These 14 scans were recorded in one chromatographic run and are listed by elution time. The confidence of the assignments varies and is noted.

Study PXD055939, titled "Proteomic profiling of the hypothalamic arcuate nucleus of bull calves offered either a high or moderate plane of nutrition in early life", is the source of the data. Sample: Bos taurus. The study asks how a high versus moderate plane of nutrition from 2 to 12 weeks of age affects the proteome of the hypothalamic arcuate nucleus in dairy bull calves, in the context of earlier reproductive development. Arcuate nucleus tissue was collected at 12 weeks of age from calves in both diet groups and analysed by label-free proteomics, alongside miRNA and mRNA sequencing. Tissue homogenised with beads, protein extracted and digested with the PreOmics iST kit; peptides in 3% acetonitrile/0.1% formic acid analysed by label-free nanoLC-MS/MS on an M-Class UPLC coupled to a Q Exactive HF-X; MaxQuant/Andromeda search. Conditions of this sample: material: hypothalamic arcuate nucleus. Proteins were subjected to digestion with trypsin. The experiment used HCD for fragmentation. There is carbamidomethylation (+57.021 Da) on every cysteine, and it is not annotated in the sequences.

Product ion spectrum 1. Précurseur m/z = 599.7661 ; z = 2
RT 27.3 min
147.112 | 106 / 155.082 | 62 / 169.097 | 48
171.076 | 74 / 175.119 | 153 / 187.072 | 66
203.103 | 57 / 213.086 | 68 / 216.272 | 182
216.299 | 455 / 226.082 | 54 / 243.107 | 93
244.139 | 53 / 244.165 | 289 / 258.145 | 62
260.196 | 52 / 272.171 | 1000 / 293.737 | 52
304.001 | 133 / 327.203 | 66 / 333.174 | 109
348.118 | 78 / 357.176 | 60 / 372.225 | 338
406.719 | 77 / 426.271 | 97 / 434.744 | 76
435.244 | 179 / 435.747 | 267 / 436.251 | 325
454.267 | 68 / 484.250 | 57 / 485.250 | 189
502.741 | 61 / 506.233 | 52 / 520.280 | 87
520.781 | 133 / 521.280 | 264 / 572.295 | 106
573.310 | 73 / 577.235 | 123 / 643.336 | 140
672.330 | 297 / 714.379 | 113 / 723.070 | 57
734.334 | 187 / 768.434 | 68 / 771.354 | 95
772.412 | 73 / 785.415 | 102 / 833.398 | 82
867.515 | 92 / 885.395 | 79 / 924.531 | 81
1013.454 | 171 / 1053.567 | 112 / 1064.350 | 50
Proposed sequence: not identified

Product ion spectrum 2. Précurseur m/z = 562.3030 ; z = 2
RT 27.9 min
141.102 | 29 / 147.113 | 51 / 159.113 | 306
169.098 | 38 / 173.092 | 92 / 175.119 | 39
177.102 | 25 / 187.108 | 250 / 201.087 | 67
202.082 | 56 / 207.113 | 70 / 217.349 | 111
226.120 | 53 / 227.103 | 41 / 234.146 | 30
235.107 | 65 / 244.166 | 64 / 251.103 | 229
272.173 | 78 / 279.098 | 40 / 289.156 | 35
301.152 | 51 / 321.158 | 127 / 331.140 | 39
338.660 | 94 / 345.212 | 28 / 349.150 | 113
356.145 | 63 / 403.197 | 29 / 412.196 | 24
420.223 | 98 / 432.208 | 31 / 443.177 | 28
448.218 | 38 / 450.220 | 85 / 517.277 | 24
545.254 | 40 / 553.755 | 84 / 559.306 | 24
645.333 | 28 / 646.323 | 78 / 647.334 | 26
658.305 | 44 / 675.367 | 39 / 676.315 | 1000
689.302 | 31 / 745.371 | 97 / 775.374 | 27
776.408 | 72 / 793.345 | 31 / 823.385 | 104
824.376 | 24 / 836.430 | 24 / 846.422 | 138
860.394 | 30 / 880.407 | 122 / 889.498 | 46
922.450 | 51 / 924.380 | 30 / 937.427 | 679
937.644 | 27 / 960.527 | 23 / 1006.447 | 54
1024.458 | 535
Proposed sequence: YALTGDEVKK (leaning, 65%)
Labelled peaks:
141.102 | 29 none / 147.113 | 51 y1 / 159.113 | 306 none
169.098 | 38 none / 173.092 | 92 none / 175.119 | 39 none
177.102 | 25 none / 187.108 | 250 none / 201.087 | 67 none
202.082 | 56 none / 207.113 | 70 a2 / 217.349 | 111 none
226.120 | 53 none / 227.103 | 41 none / 234.146 | 30 none
235.107 | 65 b2 / 244.166 | 64 none / 251.103 | 229 none
272.173 | 78 none / 279.098 | 40 none / 289.156 | 35 none
301.152 | 51 none / 321.158 | 127 none / 331.140 | 39 none
338.660 | 94 none / 345.212 | 28 none / 349.150 | 113 none
356.145 | 63 none / 403.197 | 29 none / 412.196 | 24 none
420.223 | 98 none / 432.208 | 31 none / 443.177 | 28 none
448.218 | 38 none / 450.220 | 85 none / 517.277 | 24 none
545.254 | 40 none / 553.755 | 84 none / 559.306 | 24 none
645.333 | 28 none / 646.323 | 78 none / 647.334 | 26 none
658.305 | 44 none / 675.367 | 39 y6 / 676.315 | 1000 none
689.302 | 31 none / 745.371 | 97 none / 775.374 | 27 none
776.408 | 72 y7 / 793.345 | 31 none / 823.385 | 104 none
824.376 | 24 none / 836.430 | 24 none / 846.422 | 138 none
860.394 | 30 none / 880.407 | 122 none / 889.498 | 46 y8
922.450 | 51 none / 924.380 | 30 none / 937.427 | 679 none
937.644 | 27 none / 960.527 | 23 y9 / 1006.447 | 54 none
1024.458 | 535 none
Likely co-fragmented peptide: DYTGEDVTPK, 2+, precursor 562.76. Ions: 244.17: y2, 279.10: b2, 345.21: y3, 559.31: y5, 745.37: y7, 846.42: y8

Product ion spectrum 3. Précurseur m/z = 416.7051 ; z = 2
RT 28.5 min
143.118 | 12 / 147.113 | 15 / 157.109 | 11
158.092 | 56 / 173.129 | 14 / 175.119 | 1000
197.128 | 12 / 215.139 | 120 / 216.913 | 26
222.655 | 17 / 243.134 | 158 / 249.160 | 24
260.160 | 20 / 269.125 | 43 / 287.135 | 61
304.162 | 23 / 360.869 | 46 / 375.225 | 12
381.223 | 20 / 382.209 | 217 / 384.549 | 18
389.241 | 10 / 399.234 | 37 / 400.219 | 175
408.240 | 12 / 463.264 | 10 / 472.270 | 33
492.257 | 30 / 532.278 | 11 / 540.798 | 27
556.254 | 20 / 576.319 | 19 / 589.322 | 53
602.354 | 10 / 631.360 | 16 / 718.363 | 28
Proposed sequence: no peptide assigned

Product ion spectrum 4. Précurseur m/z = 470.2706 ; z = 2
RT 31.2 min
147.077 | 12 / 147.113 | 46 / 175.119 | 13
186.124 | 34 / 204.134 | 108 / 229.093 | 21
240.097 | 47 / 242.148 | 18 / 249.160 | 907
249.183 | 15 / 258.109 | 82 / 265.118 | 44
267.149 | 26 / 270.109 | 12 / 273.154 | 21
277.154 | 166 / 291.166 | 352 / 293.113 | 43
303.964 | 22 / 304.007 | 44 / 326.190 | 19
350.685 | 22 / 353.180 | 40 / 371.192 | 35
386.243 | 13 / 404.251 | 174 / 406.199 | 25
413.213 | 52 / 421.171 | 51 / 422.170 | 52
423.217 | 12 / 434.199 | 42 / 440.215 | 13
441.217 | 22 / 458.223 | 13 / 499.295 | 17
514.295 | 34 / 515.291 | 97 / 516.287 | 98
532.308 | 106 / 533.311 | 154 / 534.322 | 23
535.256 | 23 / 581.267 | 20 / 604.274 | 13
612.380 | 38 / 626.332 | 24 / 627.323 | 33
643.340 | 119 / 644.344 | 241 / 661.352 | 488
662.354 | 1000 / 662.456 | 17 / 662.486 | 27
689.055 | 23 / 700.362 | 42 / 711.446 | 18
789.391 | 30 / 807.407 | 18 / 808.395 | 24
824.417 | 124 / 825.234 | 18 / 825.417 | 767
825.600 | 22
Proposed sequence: not identified
Seems to contain ions of: LYEQLSGK, 2+, precursor 469.25. Ions: 147.11: y1, 204.13: y2, 277.15: b2, 291.17: y3, 404.25: y4, 406.20: b3, 532.31: y5, 661.35: y6, 824.42: y7

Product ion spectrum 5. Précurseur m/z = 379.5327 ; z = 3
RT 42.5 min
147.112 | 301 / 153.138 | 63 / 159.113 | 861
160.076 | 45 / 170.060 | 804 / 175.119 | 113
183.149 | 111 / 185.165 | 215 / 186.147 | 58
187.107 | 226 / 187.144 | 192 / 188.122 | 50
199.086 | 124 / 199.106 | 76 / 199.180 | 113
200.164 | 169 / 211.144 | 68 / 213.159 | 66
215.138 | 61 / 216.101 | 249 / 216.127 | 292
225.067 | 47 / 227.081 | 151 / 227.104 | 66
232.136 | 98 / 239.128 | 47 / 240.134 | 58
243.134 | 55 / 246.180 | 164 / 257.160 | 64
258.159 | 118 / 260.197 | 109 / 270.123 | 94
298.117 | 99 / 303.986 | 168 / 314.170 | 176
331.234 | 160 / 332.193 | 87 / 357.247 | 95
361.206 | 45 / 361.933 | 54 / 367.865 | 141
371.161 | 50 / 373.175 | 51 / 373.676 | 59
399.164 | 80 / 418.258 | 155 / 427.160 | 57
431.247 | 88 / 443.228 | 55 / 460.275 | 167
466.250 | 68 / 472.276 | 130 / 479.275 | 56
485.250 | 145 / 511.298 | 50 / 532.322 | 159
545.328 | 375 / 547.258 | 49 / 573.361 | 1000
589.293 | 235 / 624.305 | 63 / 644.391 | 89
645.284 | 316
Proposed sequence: unknown

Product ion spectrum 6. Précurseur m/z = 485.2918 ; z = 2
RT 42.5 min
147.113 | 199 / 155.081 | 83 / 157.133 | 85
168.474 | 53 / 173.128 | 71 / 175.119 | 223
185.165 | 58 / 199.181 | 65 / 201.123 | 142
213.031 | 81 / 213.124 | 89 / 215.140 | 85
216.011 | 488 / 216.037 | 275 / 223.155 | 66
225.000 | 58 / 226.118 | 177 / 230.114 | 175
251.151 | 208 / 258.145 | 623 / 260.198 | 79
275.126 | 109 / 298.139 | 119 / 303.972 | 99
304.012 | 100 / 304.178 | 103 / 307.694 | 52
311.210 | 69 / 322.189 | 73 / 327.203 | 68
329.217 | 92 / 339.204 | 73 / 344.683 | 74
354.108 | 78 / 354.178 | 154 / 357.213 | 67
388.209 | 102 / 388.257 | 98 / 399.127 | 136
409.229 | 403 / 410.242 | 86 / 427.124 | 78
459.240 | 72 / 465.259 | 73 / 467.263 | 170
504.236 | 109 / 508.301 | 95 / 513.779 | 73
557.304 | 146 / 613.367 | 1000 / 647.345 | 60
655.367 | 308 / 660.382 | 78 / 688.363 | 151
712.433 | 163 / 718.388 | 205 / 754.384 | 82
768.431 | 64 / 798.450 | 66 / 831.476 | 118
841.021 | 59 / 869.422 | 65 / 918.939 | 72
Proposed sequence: SGLVPQQIK (leaning, 70%)
Labelled peaks:
147.113 | 199 y1 / 155.081 | 83 none / 157.133 | 85 none
168.474 | 53 none / 173.128 | 71 none / 175.119 | 223 none
185.165 | 58 none / 199.181 | 65 none / 201.123 | 142 none
213.031 | 81 none / 213.124 | 89 none / 215.140 | 85 none
216.011 | 488 none / 216.037 | 275 none / 223.155 | 66 none
225.000 | 58 none / 226.118 | 177 none / 230.114 | 175 none
251.151 | 208 none / 258.145 | 623 b3 / 260.198 | 79 y2
275.126 | 109 none / 298.139 | 119 none / 303.972 | 99 none
304.012 | 100 none / 304.178 | 103 none / 307.694 | 52 none
311.210 | 69 none / 322.189 | 73 none / 327.203 | 68 none
329.217 | 92 a4 / 339.204 | 73 b4-H2O / 344.683 | 74 none
354.108 | 78 none / 354.178 | 154 internal PQQ / 357.213 | 67 b4
388.209 | 102 none / 388.257 | 98 y3 / 399.127 | 136 none
409.229 | 403 none / 410.242 | 86 none / 427.124 | 78 none
459.240 | 72 none / 465.259 | 73 none / 467.263 | 170 internal PQQI
504.236 | 109 none / 508.301 | 95 none / 513.779 | 73 none
557.304 | 146 none / 613.367 | 1000 y5 / 647.345 | 60 none
655.367 | 308 none / 660.382 | 78 none / 688.363 | 151 none
712.433 | 163 y6 / 718.388 | 205 none / 754.384 | 82 none
768.431 | 64 none / 798.450 | 66 none / 831.476 | 118 none
841.021 | 59 none / 869.422 | 65 none / 918.939 | 72 none

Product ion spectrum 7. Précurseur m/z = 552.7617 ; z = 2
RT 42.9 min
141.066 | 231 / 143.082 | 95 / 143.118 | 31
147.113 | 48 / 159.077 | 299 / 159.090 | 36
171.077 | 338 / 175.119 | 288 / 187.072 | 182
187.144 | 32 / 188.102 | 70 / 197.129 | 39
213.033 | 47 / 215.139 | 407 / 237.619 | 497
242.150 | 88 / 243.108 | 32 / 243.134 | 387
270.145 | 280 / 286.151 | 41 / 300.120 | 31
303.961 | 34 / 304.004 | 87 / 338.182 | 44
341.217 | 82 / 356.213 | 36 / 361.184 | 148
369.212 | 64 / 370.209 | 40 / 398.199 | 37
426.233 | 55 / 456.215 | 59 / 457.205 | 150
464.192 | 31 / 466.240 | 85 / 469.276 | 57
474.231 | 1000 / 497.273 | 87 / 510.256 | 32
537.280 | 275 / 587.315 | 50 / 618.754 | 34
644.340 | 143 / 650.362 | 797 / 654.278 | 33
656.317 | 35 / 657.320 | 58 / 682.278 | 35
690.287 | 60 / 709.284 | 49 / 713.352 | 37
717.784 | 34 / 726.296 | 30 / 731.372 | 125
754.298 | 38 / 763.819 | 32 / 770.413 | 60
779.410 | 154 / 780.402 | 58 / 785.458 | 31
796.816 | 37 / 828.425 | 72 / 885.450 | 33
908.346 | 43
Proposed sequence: no confident match

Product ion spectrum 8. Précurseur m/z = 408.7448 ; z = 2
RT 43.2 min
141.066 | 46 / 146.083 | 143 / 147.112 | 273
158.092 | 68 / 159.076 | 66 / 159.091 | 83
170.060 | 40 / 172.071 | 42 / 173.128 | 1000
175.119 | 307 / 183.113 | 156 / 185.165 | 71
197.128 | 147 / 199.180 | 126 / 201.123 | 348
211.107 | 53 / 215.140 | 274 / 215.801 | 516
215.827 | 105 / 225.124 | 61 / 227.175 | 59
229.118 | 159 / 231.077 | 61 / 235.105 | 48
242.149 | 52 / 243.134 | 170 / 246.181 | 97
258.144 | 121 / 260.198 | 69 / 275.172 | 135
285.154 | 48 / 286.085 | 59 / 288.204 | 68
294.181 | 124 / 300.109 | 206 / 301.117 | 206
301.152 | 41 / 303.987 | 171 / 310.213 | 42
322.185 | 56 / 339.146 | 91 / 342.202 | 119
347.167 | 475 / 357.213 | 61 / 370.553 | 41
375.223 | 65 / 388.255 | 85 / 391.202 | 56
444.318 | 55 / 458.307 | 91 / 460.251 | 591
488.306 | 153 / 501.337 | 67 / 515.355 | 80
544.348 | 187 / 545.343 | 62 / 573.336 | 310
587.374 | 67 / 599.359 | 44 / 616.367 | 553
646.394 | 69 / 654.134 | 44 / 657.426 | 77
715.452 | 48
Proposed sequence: SIDLIQK (leaning, 80%)
Labelled peaks:
141.066 | 46 none / 146.083 | 143 none / 147.112 | 273 y1
158.092 | 68 none / 159.076 | 66 none / 159.091 | 83 none
170.060 | 40 none / 172.071 | 42 none / 173.128 | 1000 a2
175.119 | 307 none / 183.113 | 156 b2-H2O / 185.165 | 71 none
197.128 | 147 none / 199.180 | 126 none / 201.123 | 348 b2
211.107 | 53 none / 215.140 | 274 none / 215.801 | 516 none
215.827 | 105 none / 225.124 | 61 none / 227.175 | 59 none
229.118 | 159 none / 231.077 | 61 none / 235.105 | 48 none
242.149 | 52 none / 243.134 | 170 none / 246.181 | 97 none
258.144 | 121 y2-NH3 / 260.198 | 69 none / 275.172 | 135 y2
285.154 | 48 none / 286.085 | 59 none / 288.204 | 68 none
294.181 | 124 none / 300.109 | 206 none / 301.117 | 206 none
301.152 | 41 none / 303.987 | 171 none / 310.213 | 42 none
322.185 | 56 none / 339.146 | 91 none / 342.202 | 119 internal IDL
347.167 | 475 none / 357.213 | 61 none / 370.553 | 41 none
375.223 | 65 none / 388.255 | 85 y3 / 391.202 | 56 none
444.318 | 55 none / 458.307 | 91 none / 460.251 | 591 none
488.306 | 153 none / 501.337 | 67 y4 / 515.355 | 80 none
544.348 | 187 none / 545.343 | 62 none / 573.336 | 310 none
587.374 | 67 none / 599.359 | 44 none / 616.367 | 553 y5
646.394 | 69 none / 654.134 | 44 none / 657.426 | 77 none
715.452 | 48 none

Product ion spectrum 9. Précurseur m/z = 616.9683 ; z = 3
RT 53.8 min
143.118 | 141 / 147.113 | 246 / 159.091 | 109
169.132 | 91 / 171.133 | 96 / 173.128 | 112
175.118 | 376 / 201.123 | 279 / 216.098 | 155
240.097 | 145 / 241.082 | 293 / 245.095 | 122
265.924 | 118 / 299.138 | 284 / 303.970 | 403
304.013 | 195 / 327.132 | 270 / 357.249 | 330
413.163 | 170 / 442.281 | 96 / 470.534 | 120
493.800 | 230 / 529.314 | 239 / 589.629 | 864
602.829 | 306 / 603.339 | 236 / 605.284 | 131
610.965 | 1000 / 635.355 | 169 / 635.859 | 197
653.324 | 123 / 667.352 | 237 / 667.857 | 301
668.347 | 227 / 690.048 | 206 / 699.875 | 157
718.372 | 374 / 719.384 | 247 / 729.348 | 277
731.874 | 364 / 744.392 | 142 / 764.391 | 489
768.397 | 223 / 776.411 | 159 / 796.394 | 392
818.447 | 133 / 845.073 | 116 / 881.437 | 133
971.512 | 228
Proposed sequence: QEEEEM[+15.9949]ARAPQVLFR (confident, 98%)
Labelled peaks:
143.118 | 141 none / 147.113 | 246 none / 159.091 | 109 none
169.132 | 91 none / 171.133 | 96 none / 173.128 | 112 none
175.118 | 376 y1 / 201.123 | 279 none / 216.098 | 155 none
240.097 | 145 b2-H2O / 241.082 | 293 b2-NH3 / 245.095 | 122 none
265.924 | 118 none / 299.138 | 284 none / 303.970 | 403 none
304.013 | 195 none / 327.132 | 270 none / 357.249 | 330 none
413.163 | 170 none / 442.281 | 96 none / 470.534 | 120 none
493.800 | 230 y8++ / 529.314 | 239 y9++ / 589.629 | 864 none
602.829 | 306 y10++ / 603.339 | 236 none / 605.284 | 131 none
610.965 | 1000 prec-H2O+++ / 635.355 | 169 y11-CH4SO++ / 635.859 | 197 y11-CH4SO++ isotope
653.324 | 123 none / 667.352 | 237 y11++ / 667.857 | 301 y11++ isotope
668.347 | 227 none / 690.048 | 206 none / 699.875 | 157 y12-CH4SO++
718.372 | 374 none / 719.384 | 247 none / 729.348 | 277 none
731.874 | 364 y12++ / 744.392 | 142 none / 764.391 | 489 y13-CH4SO++
768.397 | 223 none / 776.411 | 159 none / 796.394 | 392 y13++
818.447 | 133 none / 845.073 | 116 none / 881.437 | 133 none
971.512 | 228 none

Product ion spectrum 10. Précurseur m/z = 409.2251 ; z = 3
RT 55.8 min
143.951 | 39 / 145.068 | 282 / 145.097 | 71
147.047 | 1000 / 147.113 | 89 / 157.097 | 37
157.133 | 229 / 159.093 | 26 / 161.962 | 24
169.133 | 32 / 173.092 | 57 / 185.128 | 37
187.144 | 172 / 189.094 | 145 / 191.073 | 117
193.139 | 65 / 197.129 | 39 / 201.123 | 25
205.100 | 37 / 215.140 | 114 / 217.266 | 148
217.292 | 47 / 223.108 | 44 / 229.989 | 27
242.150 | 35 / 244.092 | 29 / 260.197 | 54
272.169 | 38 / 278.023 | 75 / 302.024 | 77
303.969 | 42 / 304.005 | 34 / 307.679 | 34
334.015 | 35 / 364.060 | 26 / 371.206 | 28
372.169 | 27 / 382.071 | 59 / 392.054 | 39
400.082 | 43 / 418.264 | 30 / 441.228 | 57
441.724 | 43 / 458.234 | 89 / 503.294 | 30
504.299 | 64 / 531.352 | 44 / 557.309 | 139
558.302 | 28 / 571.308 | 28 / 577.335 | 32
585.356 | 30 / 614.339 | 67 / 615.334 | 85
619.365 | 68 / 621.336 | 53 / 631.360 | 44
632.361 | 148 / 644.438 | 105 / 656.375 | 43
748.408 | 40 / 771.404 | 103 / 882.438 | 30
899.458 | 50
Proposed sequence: unidentified

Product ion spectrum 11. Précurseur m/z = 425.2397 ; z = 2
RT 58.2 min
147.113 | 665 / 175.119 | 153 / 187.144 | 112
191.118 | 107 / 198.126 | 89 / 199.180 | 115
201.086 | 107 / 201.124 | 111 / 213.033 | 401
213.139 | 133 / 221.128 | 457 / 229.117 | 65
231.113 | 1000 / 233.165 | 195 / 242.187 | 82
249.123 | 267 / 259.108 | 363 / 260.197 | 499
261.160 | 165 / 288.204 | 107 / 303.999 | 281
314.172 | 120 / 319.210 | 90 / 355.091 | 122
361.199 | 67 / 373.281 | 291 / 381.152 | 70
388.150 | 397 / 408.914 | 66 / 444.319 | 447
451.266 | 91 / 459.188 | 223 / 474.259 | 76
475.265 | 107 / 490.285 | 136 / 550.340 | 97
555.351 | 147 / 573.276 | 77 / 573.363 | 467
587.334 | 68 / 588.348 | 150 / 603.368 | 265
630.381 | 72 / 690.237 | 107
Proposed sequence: EFEALIK (fairly confident, 95%)
Labelled peaks:
147.113 | 665 y1 / 175.119 | 153 none / 187.144 | 112 none
191.118 | 107 none / 198.126 | 89 none / 199.180 | 115 none
201.086 | 107 internal EA / 201.124 | 111 none / 213.033 | 401 none
213.139 | 133 none / 221.128 | 457 none / 229.117 | 65 none
231.113 | 1000 none / 233.165 | 195 none / 242.187 | 82 y2-H2O
249.123 | 267 a2 / 259.108 | 363 b2-H2O / 260.197 | 499 y2
261.160 | 165 none / 288.204 | 107 none / 303.999 | 281 none
314.172 | 120 internal EAL / 319.210 | 90 none / 355.091 | 122 none
361.199 | 67 none / 373.281 | 291 y3 / 381.152 | 70 none
388.150 | 397 b3-H2O / 408.914 | 66 none / 444.319 | 447 y4
451.266 | 91 none / 459.188 | 223 b4-H2O / 474.259 | 76 none
475.265 | 107 none / 490.285 | 136 none / 550.340 | 97 none
555.351 | 147 y5-H2O / 573.276 | 77 none / 573.363 | 467 y5
587.334 | 68 none / 588.348 | 150 none / 603.368 | 265 none
630.381 | 72 none / 690.237 | 107 none

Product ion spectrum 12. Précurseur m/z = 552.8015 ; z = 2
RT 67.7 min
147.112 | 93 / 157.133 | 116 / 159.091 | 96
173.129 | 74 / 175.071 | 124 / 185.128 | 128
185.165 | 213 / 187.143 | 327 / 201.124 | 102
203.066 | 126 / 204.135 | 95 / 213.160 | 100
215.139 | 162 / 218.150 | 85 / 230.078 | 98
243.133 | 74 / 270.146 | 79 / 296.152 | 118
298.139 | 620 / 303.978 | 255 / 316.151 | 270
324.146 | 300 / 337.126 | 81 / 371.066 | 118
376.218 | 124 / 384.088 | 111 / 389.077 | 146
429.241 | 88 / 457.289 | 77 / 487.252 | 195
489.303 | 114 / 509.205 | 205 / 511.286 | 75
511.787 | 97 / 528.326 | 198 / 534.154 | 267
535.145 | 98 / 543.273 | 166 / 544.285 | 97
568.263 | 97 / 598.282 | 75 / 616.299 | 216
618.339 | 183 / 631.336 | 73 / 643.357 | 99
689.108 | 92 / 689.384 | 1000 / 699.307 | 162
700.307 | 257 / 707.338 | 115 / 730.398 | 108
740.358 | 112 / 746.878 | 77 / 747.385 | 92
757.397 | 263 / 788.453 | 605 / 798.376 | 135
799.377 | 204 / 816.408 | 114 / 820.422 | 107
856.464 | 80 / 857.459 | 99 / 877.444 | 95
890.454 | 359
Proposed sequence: DSLVAELSAAK with an M+1 precursor (fairly confident, 90%)
Labelled peaks:
147.112 | 93 y1 / 157.133 | 116 none / 159.091 | 96 none
173.129 | 74 none / 175.071 | 124 a2 / 185.128 | 128 none
185.165 | 213 none / 187.143 | 327 none / 201.124 | 102 y2-NH3
203.066 | 126 b2 / 204.135 | 95 none / 213.160 | 100 none
215.139 | 162 none / 218.150 | 85 y2 / 230.078 | 98 none
243.133 | 74 none / 270.146 | 79 none / 296.152 | 118 none
298.139 | 620 b3-H2O / 303.978 | 255 none / 316.151 | 270 b3
324.146 | 300 none / 337.126 | 81 none / 371.066 | 118 none
376.218 | 124 y4 / 384.088 | 111 none / 389.077 | 146 none
429.241 | 88 none / 457.289 | 77 none / 487.252 | 195 none
489.303 | 114 y5 / 509.205 | 205 none / 511.286 | 75 none
511.787 | 97 none / 528.326 | 198 none / 534.154 | 267 none
535.145 | 98 none / 543.273 | 166 none / 544.285 | 97 none
568.263 | 97 none / 598.282 | 75 none / 616.299 | 216 none
618.339 | 183 y6 / 631.336 | 73 none / 643.357 | 99 none
689.108 | 92 none / 689.384 | 1000 y7 / 699.307 | 162 none
700.307 | 257 none / 707.338 | 115 none / 730.398 | 108 none
740.358 | 112 none / 746.878 | 77 none / 747.385 | 92 none
757.397 | 263 none / 788.453 | 605 y8 / 798.376 | 135 none
799.377 | 204 none / 816.408 | 114 none / 820.422 | 107 none
856.464 | 80 none / 857.459 | 99 none / 877.444 | 95 none
890.454 | 359 none
Likely co-fragmented peptide: HWPFMVVNDAGRPK, 3+, precursor 551.95. Ions: 324.15: b2, 457.29: y4, 528.33: y5, 568.26: b4, 699.31: b5, 757.40: y7, 798.38: b6, 856.46: y8

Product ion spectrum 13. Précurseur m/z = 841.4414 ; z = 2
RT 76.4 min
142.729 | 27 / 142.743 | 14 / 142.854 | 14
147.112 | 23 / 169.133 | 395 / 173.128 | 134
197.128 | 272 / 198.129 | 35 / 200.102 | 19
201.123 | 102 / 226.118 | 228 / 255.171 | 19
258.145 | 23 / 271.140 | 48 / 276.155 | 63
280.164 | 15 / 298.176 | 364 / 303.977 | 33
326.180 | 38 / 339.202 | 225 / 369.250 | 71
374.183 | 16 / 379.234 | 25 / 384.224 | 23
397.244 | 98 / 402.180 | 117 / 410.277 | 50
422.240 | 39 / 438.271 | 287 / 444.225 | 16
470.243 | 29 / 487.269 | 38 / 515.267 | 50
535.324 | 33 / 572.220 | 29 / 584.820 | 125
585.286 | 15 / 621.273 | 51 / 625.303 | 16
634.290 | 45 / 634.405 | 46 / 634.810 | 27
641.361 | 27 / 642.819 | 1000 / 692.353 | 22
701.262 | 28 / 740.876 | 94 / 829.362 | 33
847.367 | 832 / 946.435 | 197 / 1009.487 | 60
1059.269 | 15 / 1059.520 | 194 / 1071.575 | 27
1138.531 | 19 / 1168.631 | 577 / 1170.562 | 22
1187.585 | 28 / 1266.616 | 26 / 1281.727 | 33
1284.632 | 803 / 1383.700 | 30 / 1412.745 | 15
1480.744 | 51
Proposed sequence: none found
Seems to contain ions of: SLPVPQLVPETEDEK, 2+, precursor 840.94. Ions: 147.11: y1, 201.12: b2, 276.16: y2, 298.18: b3, 397.24: b4, 621.27: y5, 847.37: y7, 946.44: y8, 1059.52: y9, 1187.59: y10, 1284.63: y11, 1383.70: y12, 1480.74: y13

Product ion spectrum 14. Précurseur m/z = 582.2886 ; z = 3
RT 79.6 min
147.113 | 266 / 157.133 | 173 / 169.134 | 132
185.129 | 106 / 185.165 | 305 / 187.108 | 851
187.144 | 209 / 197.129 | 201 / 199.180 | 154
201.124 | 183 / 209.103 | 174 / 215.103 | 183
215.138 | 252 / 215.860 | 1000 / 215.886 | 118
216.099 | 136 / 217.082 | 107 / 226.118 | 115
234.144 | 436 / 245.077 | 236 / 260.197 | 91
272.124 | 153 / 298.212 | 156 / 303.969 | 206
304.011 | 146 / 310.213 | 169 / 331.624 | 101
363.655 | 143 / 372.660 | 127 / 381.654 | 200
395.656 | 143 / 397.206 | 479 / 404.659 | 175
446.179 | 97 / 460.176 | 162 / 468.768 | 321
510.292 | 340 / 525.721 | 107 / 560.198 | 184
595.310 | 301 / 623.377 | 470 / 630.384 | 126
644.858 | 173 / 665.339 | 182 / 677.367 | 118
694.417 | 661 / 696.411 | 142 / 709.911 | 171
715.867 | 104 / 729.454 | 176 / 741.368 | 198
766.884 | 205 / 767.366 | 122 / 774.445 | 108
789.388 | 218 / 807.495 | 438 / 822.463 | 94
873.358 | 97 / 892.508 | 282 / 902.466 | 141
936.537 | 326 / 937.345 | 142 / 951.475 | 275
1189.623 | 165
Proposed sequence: not identified
Seems to contain ions of: AHM[+15.9949]GM[+15.9949]FTELAILYSK, 3+, precursor 581.95. Ions: 147.11: y1, 209.10: b2, 234.14: y2, 397.21: y3, 510.29: y4, 560.20: b5, 623.38: y5, 694.42: y6, 807.50: y7, 936.54: y8